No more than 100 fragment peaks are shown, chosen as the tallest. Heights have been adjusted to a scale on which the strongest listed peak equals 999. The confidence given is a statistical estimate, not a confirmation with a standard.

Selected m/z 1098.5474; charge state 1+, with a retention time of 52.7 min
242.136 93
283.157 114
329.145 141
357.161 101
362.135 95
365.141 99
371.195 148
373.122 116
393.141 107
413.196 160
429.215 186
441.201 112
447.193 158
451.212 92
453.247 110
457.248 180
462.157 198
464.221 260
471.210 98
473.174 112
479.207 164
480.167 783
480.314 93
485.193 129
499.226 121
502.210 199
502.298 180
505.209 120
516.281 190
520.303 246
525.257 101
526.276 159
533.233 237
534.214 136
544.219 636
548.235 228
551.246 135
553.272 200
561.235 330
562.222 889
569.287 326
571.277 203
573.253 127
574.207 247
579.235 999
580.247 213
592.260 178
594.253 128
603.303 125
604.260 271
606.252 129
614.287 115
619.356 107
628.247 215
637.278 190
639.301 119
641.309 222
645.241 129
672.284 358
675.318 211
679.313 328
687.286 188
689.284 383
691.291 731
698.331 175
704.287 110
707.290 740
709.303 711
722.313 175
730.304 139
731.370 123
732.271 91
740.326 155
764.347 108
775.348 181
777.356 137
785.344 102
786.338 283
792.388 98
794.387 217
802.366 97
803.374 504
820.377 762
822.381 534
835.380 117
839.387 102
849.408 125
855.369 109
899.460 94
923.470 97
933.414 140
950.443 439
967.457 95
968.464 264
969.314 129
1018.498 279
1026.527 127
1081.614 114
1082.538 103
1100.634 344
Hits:
  SYNDVQLFL (confidence 99%)
Mods: none; Error: +0.7 ppm; Share of listed intensity explained: 23%; Cleavages seen: 5 of 8; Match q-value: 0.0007; Protein: Intermembrane lipid transfer protein VPS13D (VPS13D, Q5THJ4); Residues: 2579-2587; Protein's organism: Homo sapiens; Measured neutral mass: 1097.540 Da
Fragment assignments: {"329.15": "internal NDV", "365.14": "b3", "393.14": "internal YND", "462.16": "b4-H2O", "480.17": "b4", "502.30": "y4-H2O", "520.30": "y4", "551.25": "a5", "579.24": "b5", "580.25": "b5 M+1", "689.28": "b6-H2O", "707.29": "b6", "792.39": "a7", "802.37": "b7-H2O", "820.38": "b7"}

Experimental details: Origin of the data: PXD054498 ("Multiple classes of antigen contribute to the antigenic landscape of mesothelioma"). Organism of origin: Homo sapiens. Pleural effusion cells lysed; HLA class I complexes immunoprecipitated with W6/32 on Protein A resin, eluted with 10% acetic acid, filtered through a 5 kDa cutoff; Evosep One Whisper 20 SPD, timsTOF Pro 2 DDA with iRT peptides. Recorded for this sample: material: pleural effusion cells; clinical group: epithelioid malignant pleural mesothelioma; extract: HLA class I peptides (W6/32 immunoprecipitation). Measurement was carried out with no protease digestion. The experiment used Bruker Daltonics timsTOF series as its mass spectrometer.